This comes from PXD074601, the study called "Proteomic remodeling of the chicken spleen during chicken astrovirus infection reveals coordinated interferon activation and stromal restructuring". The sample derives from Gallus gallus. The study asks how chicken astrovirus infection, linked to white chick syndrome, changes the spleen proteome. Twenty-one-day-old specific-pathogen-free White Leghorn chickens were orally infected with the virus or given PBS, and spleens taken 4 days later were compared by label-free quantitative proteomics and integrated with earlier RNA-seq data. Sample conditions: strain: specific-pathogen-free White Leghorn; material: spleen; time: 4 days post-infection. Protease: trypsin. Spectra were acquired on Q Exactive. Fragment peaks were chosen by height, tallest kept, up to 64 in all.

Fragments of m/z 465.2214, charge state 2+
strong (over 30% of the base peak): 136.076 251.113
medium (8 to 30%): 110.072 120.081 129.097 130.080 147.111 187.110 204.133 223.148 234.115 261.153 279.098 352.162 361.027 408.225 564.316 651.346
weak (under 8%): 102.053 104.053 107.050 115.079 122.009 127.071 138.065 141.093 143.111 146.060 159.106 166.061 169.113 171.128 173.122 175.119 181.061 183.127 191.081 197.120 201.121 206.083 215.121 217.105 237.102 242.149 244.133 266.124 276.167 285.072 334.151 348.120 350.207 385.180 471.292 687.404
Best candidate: DYSVGFGGK
Confidence: 99%
Mods: none | Molecular formula: C42H60N10O14 | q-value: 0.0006 | Measured neutral mass: 928.428 Da | Order not shown by the fragments: D1-Y2, V4-G5
Assignments:
  120.081 immonium F
  136.076 immonium Y
  147.111 y1
  187.110 y2-17
  204.133 y2
  244.133 y3-17
  261.153 y3
  279.098 b2
  348.120 b3-18
  408.225 y4
  564.316 y6
  651.346 y7